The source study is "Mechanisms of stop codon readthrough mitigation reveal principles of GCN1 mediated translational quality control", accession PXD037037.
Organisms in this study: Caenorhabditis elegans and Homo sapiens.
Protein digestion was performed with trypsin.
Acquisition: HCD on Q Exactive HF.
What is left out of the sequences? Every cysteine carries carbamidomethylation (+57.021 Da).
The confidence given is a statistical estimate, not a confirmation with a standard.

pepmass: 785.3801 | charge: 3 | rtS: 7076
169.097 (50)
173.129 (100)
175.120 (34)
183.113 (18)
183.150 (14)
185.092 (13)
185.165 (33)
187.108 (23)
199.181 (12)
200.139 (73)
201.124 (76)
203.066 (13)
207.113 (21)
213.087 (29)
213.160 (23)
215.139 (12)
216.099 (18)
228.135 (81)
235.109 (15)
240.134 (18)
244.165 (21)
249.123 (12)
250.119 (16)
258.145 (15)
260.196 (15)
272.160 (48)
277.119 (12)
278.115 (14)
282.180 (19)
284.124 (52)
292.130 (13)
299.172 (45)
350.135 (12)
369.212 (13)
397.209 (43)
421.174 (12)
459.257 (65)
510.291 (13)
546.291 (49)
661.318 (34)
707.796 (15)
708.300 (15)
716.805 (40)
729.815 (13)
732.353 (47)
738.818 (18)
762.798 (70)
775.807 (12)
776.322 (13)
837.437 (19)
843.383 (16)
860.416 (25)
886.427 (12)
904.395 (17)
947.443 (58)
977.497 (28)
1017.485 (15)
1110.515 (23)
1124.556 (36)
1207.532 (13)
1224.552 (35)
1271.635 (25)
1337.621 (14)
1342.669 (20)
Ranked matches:
1. SIAYGEPDALINYSQADSPSQK (prob. 99%)
Theoretical neutral mass: 2353.1074 Da; Mass error: +4.7 ppm; Intensity explained: 46%; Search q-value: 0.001; From protein: AO13 ankyrin (unc-44, Q17343); Order not shown by the fragments: S1-I2, Y4-A9, P19-K22
Assignments:
  173.129 a2
  183.113 b2-H2O
  201.124 b2
  244.165 a3
  258.145 y2-NH3
  272.160 b3
  284.124 int. GEP
  292.130 int. AYG
  350.135 int. YGE
  397.209 int. PDAL
  421.174 int. AYGE
  459.257 y4
  510.291 int. PDALI
  546.291 y5
  661.318 y6
  732.353 y7
  843.383 y8-NH3
  860.416 y8
  904.395 b9
  947.443 y9
  1017.485 b10
  1110.515 y10
  1207.532 y11-NH3
  1224.552 y11
  1337.621 y12
Probably mixed in: NIAFFSTNAVEGTAK, 2+, precursor 785.40. Ions: b2 228.135, b3 299.172, y10 977.497, y11 1124.556, y12 1271.635, y13 1342.669